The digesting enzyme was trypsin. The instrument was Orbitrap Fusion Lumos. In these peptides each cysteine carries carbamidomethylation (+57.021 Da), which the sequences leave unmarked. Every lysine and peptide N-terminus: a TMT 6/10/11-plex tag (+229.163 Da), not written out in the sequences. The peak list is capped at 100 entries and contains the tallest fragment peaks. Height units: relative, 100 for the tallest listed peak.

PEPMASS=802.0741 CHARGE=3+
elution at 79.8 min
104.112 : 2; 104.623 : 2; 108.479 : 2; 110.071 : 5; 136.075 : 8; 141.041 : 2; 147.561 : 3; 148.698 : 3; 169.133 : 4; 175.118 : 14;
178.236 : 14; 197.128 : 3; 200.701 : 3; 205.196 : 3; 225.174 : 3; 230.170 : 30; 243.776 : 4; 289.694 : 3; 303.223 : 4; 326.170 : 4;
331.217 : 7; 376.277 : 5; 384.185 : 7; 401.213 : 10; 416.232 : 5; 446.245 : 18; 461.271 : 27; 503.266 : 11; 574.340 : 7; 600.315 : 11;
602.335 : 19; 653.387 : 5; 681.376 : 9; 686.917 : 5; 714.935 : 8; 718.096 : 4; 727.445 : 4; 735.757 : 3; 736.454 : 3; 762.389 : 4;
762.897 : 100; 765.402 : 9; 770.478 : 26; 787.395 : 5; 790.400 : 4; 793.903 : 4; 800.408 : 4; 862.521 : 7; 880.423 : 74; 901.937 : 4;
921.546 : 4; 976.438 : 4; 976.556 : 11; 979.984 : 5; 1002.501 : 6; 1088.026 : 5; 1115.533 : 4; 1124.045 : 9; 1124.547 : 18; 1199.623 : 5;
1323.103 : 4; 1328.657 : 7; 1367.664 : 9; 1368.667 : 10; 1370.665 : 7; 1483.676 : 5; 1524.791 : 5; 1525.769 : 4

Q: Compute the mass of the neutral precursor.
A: 2403.200 Da, i.e. (m/z − 1.00728) × 3.

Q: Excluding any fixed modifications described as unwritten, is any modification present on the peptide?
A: No reportable modification.

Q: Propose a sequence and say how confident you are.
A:
1) TDGVYDPVEYDKYPER 99%

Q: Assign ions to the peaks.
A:
mz,ion
136.075,imm Y
169.133,internal-PV-CO
175.118,y1
197.128,internal-PV
230.170,intact tag
303.223,a1
326.170,internal-PVE
331.217,b1
384.185,y3-NH3
401.213,y3
446.245,b2
461.271,y5²⁺
503.266,b3
574.340,a4
600.315,y7²⁺
602.335,b4
762.897,y10²⁺
765.402,b5
880.423,b6
901.937,y12²⁺
979.984,y14²⁺
1002.501,b13²⁺
1199.623,y7
1328.657,y8
1483.676,b11
1524.791,y10

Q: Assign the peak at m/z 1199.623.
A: The ion at m/z 1199.623 is y7, corresponding to the last 7 residues (YDKYPER), charge 1+.

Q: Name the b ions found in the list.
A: b1, b2, b3, b4, b5, b6, b11 and b13.

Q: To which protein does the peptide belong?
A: Saccharopine dehydrogenase (NAD(+), L-glutamate-forming) (AASS, A0ABI7W0N0), residues 348 to 363.